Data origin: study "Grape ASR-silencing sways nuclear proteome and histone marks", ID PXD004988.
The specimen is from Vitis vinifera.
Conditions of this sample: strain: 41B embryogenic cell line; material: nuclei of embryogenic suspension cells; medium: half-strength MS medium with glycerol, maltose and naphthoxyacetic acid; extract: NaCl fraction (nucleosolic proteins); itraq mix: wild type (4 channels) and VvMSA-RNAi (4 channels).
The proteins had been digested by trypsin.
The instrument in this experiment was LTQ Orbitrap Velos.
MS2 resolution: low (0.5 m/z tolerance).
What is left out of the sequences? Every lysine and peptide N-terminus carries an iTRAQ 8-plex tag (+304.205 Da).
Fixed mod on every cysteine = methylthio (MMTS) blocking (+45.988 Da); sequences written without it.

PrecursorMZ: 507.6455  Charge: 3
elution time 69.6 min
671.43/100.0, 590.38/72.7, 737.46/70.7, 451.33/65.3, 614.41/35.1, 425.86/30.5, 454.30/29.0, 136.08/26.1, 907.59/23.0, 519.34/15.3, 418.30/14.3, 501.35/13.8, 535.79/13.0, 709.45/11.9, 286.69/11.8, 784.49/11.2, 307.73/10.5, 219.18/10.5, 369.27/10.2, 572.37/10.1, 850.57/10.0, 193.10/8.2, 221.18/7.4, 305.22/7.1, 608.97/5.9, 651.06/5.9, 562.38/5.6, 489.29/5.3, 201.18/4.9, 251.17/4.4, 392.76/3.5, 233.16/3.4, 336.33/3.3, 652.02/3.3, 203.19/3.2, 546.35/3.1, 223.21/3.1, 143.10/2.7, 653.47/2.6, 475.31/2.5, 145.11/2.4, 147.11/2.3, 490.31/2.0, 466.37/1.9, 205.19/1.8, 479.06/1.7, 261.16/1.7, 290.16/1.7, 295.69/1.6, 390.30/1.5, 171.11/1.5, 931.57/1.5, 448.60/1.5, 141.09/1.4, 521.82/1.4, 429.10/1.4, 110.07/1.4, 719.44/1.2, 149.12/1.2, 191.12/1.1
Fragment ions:
m/z 451.33: y1
m/z 614.41: y2
m/z 307.73: y2^2+
m/z 671.43: y3
m/z 336.33: y3^2+
m/z 784.49: y4
m/z 392.76: y4^2+
m/z 931.57: y5
m/z 418.30: b1
m/z 519.34: b2
m/z 590.38: b3
m/z 737.46: b4
m/z 369.27: b4^2+
m/z 850.57: b5
m/z 425.86: b5^2+
m/z 907.59: b6
m/z 454.30: b6^2+
m/z 535.79: b7^2+
m/z 653.47: y3-18
m/z 501.35: b2-18
m/z 572.37: b3-18
m/z 562.38: a3
m/z 709.45: a4
m/z 136.08: Y immonium
Peptide call: LTAFLGYK
Reliability: 99%
Modified residues: only the fixed ones
Elemental formula: C59[13C]14H117N15[15N]2O17
Error: -5.1 ppm
Share of listed intensity explained: 83%
Cleavages seen: 7 of 7
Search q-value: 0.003
Neutral mass: 1519.915 Da
Stretches of unproven order: none